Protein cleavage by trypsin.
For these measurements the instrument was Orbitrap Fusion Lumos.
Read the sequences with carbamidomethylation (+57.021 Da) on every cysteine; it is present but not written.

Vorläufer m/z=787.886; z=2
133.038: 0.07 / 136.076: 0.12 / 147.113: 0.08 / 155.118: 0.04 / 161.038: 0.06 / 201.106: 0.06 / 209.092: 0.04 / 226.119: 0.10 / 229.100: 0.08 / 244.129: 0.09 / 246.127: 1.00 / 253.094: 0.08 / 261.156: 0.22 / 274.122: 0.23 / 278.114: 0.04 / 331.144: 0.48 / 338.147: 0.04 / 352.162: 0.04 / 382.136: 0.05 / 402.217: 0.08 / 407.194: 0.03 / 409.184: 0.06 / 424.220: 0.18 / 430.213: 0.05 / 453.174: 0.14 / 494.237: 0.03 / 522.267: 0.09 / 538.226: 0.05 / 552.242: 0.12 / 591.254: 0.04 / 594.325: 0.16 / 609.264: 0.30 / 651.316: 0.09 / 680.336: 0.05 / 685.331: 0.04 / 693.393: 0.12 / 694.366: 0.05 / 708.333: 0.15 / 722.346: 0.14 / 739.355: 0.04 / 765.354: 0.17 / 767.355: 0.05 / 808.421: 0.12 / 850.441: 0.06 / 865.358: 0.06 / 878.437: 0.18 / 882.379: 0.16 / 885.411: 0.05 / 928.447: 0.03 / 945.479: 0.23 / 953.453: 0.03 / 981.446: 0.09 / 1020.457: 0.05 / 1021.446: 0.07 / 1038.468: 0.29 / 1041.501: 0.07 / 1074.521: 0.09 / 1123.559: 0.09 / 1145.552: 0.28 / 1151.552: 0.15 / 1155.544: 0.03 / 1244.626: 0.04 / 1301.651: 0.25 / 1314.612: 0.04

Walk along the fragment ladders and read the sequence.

From precursor m/z 787.886 and charge 2+, the neutral mass comes to 1573.757 Da.

y ladder from the C-terminus, baseline water + proton = 19.018:
y1 147.113: +128.095 = K
y2 261.156: +114.043 = N
y3 424.220: +163.064 = Y
y5 594.325: +170.105 = a gap, perhaps A + V, or G + L/I
y6 693.393: +99.068 = V
y7 808.421: +115.028 = D
y8 945.479: +137.058 = H
y9 1074.521: +129.042 = E
y10 1145.552: +71.031 = A
y11 1244.626: +99.074 = V
y12 1301.651: +57.025 = G
Last y ion to MH+: 273.11 = a gap, perhaps C(+57.02) + L/I, or S + W

b-ion ladder, read starting at the N-terminus, from a single proton (1.007):
b2 274.122: +273.115 = a gap, perhaps C(+57.02) + L/I, or S + W
b3 331.144: +57.022 = G
b4 430.213: +99.069 = V
b? 767.355: +337.142 = an unread stretch
b? 882.379: +115.024 = D
b? 981.446: +99.067 = V
b? 1038.468: +57.022 = G
b? 1151.552: +113.084 = L/I
b? 1314.612: +163.060 = Y
From the end of the b ladder to the whole peptide (MH+, less water): 242.14 = a gap, perhaps E + L/I, or K + N

Sequence with mass gaps: (273.115 Da)GVAEHDVGLYNK. L is written for L/I.

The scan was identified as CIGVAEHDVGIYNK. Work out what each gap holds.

C[Carbamidomethyl]I accounts for the 273.115 gap (calc. 273.115).
Its calculated mass is 1573.756 Da, and the precursor gives 1573.757.

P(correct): 0.99
Assignments: Y immonium (136.076), y1 (147.113), y2-NH3 (244.129), a2 (246.127), int. HD (253.094), y2 (261.156), b2 (274.122), int. YN (278.114), b3 (331.144), int. AEH (338.147), int. HDV (352.162), int. EHD (382.136), a4 (402.217), y3-NH3 (407.194), int. HDVG (409.184), y3 (424.220), b4 (430.213), int. AEHD (453.174), y5 (594.325), y6 (693.393), a7 (739.355), b7 (767.355), y7 (808.421), b8 (882.379), y8-NH3 (928.447), y8 (945.479), a9 (953.453), b9 (981.446), b10-H2O (1020.457), b10 (1038.468), y9 (1074.521), a11 (1123.559), y10 (1145.552), b11 (1151.552), y11 (1244.626), y12 (1301.651), b12 (1314.612)